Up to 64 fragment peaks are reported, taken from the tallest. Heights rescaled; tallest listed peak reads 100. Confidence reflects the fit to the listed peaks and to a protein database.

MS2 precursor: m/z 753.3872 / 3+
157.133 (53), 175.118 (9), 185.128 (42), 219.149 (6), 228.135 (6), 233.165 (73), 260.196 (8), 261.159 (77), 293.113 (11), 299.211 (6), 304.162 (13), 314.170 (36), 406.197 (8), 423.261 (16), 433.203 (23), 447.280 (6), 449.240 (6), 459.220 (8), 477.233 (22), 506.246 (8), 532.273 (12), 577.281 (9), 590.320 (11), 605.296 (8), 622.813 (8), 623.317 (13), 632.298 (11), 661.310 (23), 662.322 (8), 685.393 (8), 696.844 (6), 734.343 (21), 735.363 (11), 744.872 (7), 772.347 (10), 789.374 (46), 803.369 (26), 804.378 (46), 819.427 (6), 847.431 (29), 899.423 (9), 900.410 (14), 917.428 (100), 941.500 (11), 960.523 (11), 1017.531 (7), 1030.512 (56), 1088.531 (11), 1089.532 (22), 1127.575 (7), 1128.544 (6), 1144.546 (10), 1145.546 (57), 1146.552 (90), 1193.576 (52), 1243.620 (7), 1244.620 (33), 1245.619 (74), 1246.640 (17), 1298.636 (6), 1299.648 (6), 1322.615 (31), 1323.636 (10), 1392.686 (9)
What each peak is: y2 +IK (260.196), y3 +Y (423.261), y5 +YV (685.393), y7 +QQ (941.500), y9 +GE (1127.575), y11 +GN (1298.636), b5 (605.296), b6 +E (734.343), b7 +I (847.431), b8 +I (960.523), b9 +G (1017.531), b12-18 (1299.648)
Assignment: IPHQEEIIGNGEQQYVYIK 90%
Mods: none
Elemental formula: C102H156N26O32
Calculated monoisotopic mass: 2257.1379 Da
Mass error: +0.8 ppm
Intensity explained: 10%
Backbone bonds with an ion: 10 of 18
Protein's organism: Cricetulus griseus
Probably co-isolated: IFVGGLNPEATEEK (2+, m/z 752.39): b2 (261.159), y4 (506.246), y5 (577.281), y11 (1144.546), y12 (1243.620)

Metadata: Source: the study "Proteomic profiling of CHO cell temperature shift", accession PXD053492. Sample species: Cricetulus griseus. Conditions of this sample: strain: CHO-K1 (monoclonal antibody producing); material: cells; medium: SFM-II; treatment: 37 °C (no shift). Cleaved with trypsin. How were the spectra acquired? On Orbitrap Eclipse, using HCD.